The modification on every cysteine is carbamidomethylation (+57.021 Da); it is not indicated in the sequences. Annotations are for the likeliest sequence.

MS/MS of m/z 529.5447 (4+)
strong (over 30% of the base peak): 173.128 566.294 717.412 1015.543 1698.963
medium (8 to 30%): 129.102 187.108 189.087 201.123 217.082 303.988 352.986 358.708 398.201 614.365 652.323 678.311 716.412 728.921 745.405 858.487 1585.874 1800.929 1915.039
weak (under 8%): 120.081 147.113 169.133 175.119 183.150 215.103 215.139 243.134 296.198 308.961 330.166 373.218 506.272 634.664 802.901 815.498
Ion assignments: y1 = 147.11, y9 = 1015.54, y13++ = 728.92, y14 = 1585.87, y15 = 1698.96, y17 = 1915.04, b2 = 201.12, y1-H2O = 129.10, a2 = 173.13, internal-LSE = 330.17
Proposed sequence: SLSELESLKLPAESNEKIK - highly likely, 90%
Calculated mass: 2114.1471 Da
Mass error: +1.2 ppm
Intensity explained: 41%
Bonds covered: 6 of 18
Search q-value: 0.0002
From protein: Oxysterol-binding protein 1 (OSBP, P22059)
Position in protein: 238-256
Observed mass: 2114.150 Da
Stretches of unproven order: S1-L2, S3-E4, S7-L10, P11-I18

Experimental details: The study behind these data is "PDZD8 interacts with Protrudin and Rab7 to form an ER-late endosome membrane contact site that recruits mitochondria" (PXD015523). The biological material was derived from Homo sapiens. The sample: strain: HCT116; material: cells; treatment: DSP crosslinking; extract: immunoprecipitation, on-bead tryptic digest. Proteolysis was carried out with trypsin. The instrument in this experiment was Q Exactive Plus. The peak lists were processed by MaxQuant, which moves fragments of known charge to their 1+ m/z.